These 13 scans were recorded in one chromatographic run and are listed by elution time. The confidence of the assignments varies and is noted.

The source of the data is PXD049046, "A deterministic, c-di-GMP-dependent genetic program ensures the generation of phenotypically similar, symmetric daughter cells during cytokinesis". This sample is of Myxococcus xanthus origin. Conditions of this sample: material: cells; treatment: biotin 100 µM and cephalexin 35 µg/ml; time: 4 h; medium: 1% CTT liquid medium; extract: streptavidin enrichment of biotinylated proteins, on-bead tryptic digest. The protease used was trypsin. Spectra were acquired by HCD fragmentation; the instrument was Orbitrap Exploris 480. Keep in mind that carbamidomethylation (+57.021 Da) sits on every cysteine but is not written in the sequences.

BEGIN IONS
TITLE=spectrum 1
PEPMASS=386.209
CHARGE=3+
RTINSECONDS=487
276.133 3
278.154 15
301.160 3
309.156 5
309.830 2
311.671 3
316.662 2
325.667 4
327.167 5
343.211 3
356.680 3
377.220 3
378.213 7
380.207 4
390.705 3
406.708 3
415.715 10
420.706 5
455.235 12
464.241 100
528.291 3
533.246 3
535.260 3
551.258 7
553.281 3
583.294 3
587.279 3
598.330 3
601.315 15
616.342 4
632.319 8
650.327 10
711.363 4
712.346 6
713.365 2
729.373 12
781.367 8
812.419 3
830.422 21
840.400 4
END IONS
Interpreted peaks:
| m/z | ion |
|---|---|
| 278.154 | y2 |
| 377.220 | y3 |
| 601.315 | y5 |
| 301.160 | y5(2+) |
| 729.373 | y6 |
| 830.422 | y7 |
| 415.715 | y7(2+) |
| 464.241 | y8(2+) |
| 309.830 | y8(3+) |
| 528.291 | y9(2+) |
| 390.705 | b7(2+) |
| 711.363 | y6-H2O |
| 712.346 | y6-NH3 |
| 356.680 | y6-NH3(2+) |
| 812.419 | y7-H2O |
| 406.708 | y7-H2O(2+) |
| 455.235 | y8-H2O(2+) |
| 380.207 | prec-H2O(3+) |
| 309.156 | internal-PTQ-H2O |
| 327.167 | internal-PTQ |
| 551.258 | internal-PTQHS |
| 650.327 | internal-PTQHSV |
First choice: TKPTQHSVMK
ID confidence: near certain
Monoisotopic mass: 1155.6070 Da; Measured neutral mass: 1155.605 Da

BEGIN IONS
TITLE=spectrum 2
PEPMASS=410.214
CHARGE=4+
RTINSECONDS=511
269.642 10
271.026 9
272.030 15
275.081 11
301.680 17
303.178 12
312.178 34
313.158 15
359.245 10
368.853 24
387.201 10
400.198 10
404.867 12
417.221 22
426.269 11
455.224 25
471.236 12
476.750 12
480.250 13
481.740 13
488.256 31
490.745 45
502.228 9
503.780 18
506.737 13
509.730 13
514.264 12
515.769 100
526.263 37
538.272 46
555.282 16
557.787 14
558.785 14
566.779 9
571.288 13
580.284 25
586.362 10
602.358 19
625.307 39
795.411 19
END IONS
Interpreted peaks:
| m/z | ion |
|---|---|
| 303.178 | y3 |
| 417.221 | y4 |
| 488.256 | y5 |
| 455.224 | b9(2+) |
| 490.745 | b10(2+) |
| 526.263 | b11(2+) |
| 400.198 | y4-NH3 |
| 471.236 | y5-NH3 |
| 481.740 | b10-H2O(2+) |
First choice: KPAATHTSDAAVANAGR
ID confidence: very likely
Monoisotopic mass: 1636.8281 Da; Measured neutral mass: 1636.827 Da

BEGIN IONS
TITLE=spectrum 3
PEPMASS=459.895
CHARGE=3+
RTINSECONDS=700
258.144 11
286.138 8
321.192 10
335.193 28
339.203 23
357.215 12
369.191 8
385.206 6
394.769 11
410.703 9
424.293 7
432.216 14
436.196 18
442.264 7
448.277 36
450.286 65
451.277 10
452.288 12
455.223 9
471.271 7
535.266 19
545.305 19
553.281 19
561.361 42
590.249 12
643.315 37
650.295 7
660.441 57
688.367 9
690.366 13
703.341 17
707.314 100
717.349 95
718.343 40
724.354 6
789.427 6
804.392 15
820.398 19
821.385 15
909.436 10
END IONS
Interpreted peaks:
| m/z | ion |
|---|---|
| 724.354 | y6 |
| 909.436 | y8 |
| 455.223 | y8(2+) |
| 553.281 | y10(2+) |
| 369.191 | y10(3+) |
First choice: ASNPVGQGFCGKR
ID confidence: very likely
Monoisotopic mass: 1376.6619 Da; Measured neutral mass: 1376.663 Da
Probable second peptide in the scan: EKVILSTK (2+), giving b2 258.144, y3 335.193, b3 357.215, y4 448.277, y5 561.361

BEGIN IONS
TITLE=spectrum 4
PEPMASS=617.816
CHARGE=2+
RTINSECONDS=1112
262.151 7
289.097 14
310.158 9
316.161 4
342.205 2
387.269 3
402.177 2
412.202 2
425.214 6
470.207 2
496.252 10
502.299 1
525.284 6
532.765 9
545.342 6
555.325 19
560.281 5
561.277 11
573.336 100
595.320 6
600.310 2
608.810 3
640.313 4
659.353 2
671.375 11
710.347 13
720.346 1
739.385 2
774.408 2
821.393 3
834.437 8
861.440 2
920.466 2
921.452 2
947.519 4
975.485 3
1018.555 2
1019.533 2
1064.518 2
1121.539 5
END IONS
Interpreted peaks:
| m/z | ion |
|---|---|
| 262.151 | y2 |
| 425.214 | y3 |
| 921.452 | y7 |
| 1121.539 | y9 |
| 561.277 | y9(2+) |
| 560.281 | b5 |
| 975.485 | y8-NH3 |
| 608.810 | prec-H2O(2+) |
First choice: LEAM[Oxidation]VLHYSR
ID confidence: very likely
Monoisotopic mass: 1233.6176 Da; Measured neutral mass: 1233.617 Da
Probable second peptide in the scan: CGALYPENLAK (2+), giving b3 289.097, y6 671.375, y7 834.437, y8 947.519, y9 1018.555

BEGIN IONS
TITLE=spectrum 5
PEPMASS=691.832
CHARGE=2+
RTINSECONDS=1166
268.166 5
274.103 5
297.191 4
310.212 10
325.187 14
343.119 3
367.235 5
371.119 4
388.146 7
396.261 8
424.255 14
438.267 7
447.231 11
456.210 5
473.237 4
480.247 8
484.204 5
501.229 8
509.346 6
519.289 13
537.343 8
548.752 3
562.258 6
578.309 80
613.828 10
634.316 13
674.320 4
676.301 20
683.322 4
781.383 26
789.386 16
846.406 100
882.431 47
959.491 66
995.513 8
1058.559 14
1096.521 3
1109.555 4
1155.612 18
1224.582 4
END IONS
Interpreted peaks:
| m/z | ion |
|---|---|
| 519.289 | y5 |
| 634.316 | y6 |
| 781.383 | y7 |
| 882.431 | y8 |
| 995.513 | y9 |
| 1109.555 | y10 |
| 1224.582 | y11 |
| 274.103 | b3 |
| 388.146 | b4 |
| 501.229 | b5 |
| 371.119 | b4-NH3 |
| 484.204 | b5-NH3 |
| 473.237 | a5 |
| 683.322 | prec-NH3(2+) |
First choice: SADNLTFDGSSIR
ID confidence: near certain
Monoisotopic mass: 1381.6474 Da; Measured neutral mass: 1381.649 Da
Probable second peptide in the scan: VGAPVIGLNDSGGAR (2+), giving b4 325.187, b5 424.255, y5 447.231, b6 537.343, y6 562.258, y7 676.301, y8 789.386, y9 846.406, y10 959.491, y11 1058.559, y12 1155.612

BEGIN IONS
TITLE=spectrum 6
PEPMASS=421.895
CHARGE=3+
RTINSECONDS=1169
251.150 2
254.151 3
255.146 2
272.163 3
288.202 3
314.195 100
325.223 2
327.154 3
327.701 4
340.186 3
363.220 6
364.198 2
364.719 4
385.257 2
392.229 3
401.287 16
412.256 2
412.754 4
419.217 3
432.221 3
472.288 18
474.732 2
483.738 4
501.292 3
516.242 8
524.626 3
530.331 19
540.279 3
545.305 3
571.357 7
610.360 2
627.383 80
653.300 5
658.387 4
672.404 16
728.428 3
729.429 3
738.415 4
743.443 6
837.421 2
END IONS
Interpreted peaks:
| m/z | ion |
|---|---|
| 516.242 | y4 |
| 653.300 | y5 |
| 327.154 | y5(2+) |
| 837.421 | y7 |
| 419.217 | y7(2+) |
| 483.738 | y8(2+) |
| 540.279 | y9(2+) |
| 474.732 | y8-H2O(2+) |
First choice: ALLEAIHPEDR
ID confidence: very likely
Monoisotopic mass: 1262.6619 Da; Measured neutral mass: 1262.663 Da

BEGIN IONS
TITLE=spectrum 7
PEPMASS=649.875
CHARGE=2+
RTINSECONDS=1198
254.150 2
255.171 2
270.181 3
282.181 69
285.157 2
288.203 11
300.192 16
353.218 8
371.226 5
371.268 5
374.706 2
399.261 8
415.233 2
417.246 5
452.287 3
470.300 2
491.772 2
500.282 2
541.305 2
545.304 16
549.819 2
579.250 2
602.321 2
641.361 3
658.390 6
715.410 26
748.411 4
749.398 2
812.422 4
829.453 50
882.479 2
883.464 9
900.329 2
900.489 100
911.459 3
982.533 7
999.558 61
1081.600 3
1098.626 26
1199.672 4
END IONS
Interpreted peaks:
| m/z | ion |
|---|---|
| 288.203 | y2 |
| 417.246 | y3 |
| 545.304 | y4 |
| 658.390 | y5 |
| 715.410 | y6 |
| 829.453 | y7 |
| 415.233 | y7(2+) |
| 900.489 | y8 |
| 999.558 | y9 |
| 500.282 | y9(2+) |
| 1098.626 | y10 |
| 549.819 | y10(2+) |
| 1199.672 | y11 |
| 300.192 | b3 |
| 399.261 | b4 |
| 470.300 | b5 |
| 641.361 | b7 |
| 812.422 | y7-NH3 |
| 882.479 | y8-H2O |
| 883.464 | y8-NH3 |
| 982.533 | y9-NH3 |
| 491.772 | y9-NH3(2+) |
| 1081.600 | y10-NH3 |
| 541.305 | y10-NH3(2+) |
| 282.181 | b3-H2O |
| 452.287 | b5-H2O |
| 371.268 | a4 |
| 270.181 | internal-VVA |
| 285.157 | internal-VAN |
| 371.226 | internal-TVVA |
First choice: VTVVANGIQEIR
ID confidence: near certain
Monoisotopic mass: 1297.7354 Da; Measured neutral mass: 1297.735 Da

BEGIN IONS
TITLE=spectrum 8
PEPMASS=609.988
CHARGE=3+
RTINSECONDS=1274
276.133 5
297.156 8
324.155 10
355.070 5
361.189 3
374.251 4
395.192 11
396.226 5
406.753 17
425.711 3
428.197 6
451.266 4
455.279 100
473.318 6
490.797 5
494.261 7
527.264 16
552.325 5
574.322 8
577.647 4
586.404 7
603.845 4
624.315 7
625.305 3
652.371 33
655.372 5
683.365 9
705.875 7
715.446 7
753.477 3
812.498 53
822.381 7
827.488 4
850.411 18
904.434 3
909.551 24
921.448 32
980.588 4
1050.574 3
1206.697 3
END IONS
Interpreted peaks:
| m/z | ion |
|---|---|
| 827.488 | y6 |
| 705.875 | y12(2+) |
| 276.133 | b2 |
First choice: FQAAPEQASAPQWLKR
ID confidence: toss-up
Measured neutral mass: 1826.942 Da
Probable second peptide in the scan: VPAQMPPEAPPELVAKR (3+), giving y3 374.251, b4 396.226, y4 473.318, b5 527.264, y5 586.404, b6 624.315, y6 715.446, y7 812.498, b8 850.411, y8 909.551, b9 921.448, y9 980.588

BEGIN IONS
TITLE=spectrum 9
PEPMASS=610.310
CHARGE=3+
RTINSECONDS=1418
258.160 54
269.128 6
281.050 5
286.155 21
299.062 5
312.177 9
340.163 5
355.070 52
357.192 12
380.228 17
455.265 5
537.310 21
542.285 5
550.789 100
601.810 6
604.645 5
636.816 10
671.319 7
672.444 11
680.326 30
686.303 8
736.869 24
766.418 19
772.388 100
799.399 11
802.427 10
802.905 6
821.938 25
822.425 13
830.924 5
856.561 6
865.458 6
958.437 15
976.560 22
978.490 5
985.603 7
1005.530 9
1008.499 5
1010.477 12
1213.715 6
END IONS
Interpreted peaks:
| m/z | ion |
|---|---|
| 380.228 | y6(2+) |
| 550.789 | y9(2+) |
| 636.816 | y11(2+) |
| 680.326 | y12(2+) |
| 736.869 | y13(2+) |
| 772.388 | y14(2+) |
| 286.155 | b2 |
| 357.192 | b3 |
| 671.319 | y12-H2O(2+) |
| 258.160 | a2 |
First choice: WVALSGDPEDIRVTDR
ID confidence: very likely
Monoisotopic mass: 1827.9115 Da; Measured neutral mass: 1827.908 Da
Probable second peptide in the scan: TSSENVEVEALGINLKK (3+), giving y6 672.444, y8 856.561, y9 985.603, y11 1213.715

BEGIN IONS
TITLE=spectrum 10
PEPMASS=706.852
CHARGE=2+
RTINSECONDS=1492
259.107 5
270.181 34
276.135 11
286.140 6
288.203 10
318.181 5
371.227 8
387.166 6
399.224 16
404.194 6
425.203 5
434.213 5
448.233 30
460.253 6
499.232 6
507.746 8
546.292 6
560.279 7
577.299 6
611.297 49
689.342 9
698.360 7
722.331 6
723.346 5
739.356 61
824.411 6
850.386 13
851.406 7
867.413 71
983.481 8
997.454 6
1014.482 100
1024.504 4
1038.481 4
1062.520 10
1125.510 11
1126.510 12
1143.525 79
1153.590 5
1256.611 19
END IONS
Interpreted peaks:
| m/z | ion |
|---|---|
| 288.203 | y2 |
| 448.233 | y3 |
| 611.297 | y4 |
| 739.356 | y5 |
| 867.413 | y6 |
| 434.213 | y6(2+) |
| 1014.482 | y7 |
| 507.746 | y7(2+) |
| 1143.525 | y8 |
| 1256.611 | y9 |
| 270.181 | b3 |
| 399.224 | b4 |
| 546.292 | b5 |
| 1125.510 | b9 |
| 722.331 | y5-NH3 |
| 850.386 | y6-NH3 |
| 997.454 | y7-NH3 |
| 499.232 | y7-NH3(2+) |
| 1126.510 | y8-NH3 |
| 371.227 | a4 |
| 276.135 | internal-FQ |
| 404.194 | internal-FQQ |
First choice: GVIEFQQYCIR
ID confidence: near certain
Monoisotopic mass: 1411.6918 Da; Measured neutral mass: 1411.689 Da

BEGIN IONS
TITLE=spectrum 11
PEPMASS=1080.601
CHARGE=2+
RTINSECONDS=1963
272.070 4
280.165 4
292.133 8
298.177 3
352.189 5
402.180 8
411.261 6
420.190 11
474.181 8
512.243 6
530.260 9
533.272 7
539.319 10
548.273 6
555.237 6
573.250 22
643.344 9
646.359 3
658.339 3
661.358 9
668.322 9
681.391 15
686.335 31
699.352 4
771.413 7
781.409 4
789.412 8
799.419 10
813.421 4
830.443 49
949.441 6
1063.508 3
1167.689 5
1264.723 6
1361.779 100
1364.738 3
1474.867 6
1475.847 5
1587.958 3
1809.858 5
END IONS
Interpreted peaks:
| m/z | ion |
|---|---|
| 1167.689 | y12 |
| 1264.723 | y13 |
| 1361.779 | y14 |
| 681.391 | y14(2+) |
| 1474.867 | y15 |
| 1587.958 | y16 |
| 474.181 | b5 |
| 573.250 | b6 |
| 686.335 | b7 |
| 799.419 | b8 |
| 555.237 | b6-H2O |
| 668.322 | b7-H2O |
| 781.409 | b8-H2O |
| 658.339 | a7 |
First choice: DATGEVIIPPGPQLGGLVVEAK
ID confidence: very likely
Monoisotopic mass: 2159.1838 Da; Measured neutral mass: 2159.187 Da

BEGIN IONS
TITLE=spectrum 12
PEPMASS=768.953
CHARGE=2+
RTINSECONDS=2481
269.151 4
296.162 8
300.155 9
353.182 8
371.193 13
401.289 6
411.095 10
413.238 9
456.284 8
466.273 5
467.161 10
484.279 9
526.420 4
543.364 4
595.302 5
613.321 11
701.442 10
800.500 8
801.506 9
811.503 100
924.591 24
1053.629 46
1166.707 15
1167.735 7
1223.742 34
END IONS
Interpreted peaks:
| m/z | ion |
|---|---|
| 401.289 | y3 |
| 811.503 | y7 |
| 924.591 | y8 |
| 1053.629 | y9 |
| 1166.707 | y10 |
| 1223.742 | y11 |
| 371.193 | b4 |
| 484.279 | b5 |
| 613.321 | b6 |
| 296.162 | b3-H2O |
| 353.182 | b4-H2O |
| 466.273 | b5-H2O |
| 456.284 | a5 |
| 300.155 | internal-GIE |
| 413.238 | internal-LGIE |
First choice: EALGIEIPALELLR
ID confidence: very likely
Monoisotopic mass: 1535.8923 Da; Measured neutral mass: 1535.891 Da

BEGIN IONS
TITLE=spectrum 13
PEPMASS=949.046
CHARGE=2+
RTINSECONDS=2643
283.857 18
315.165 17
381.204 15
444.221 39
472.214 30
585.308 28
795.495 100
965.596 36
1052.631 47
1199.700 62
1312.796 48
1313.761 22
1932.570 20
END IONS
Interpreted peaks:
| m/z | ion |
|---|---|
| 795.495 | y7 |
| 965.596 | y9 |
| 1052.631 | y10 |
| 1199.700 | y11 |
| 1312.796 | y12 |
| 472.214 | b4 |
| 585.308 | b5 |
| 444.221 | a4 |
First choice: LDGWILFSGLPPEVILK
ID confidence: very likely
Monoisotopic mass: 1896.0761 Da; Measured neutral mass: 1896.077 Da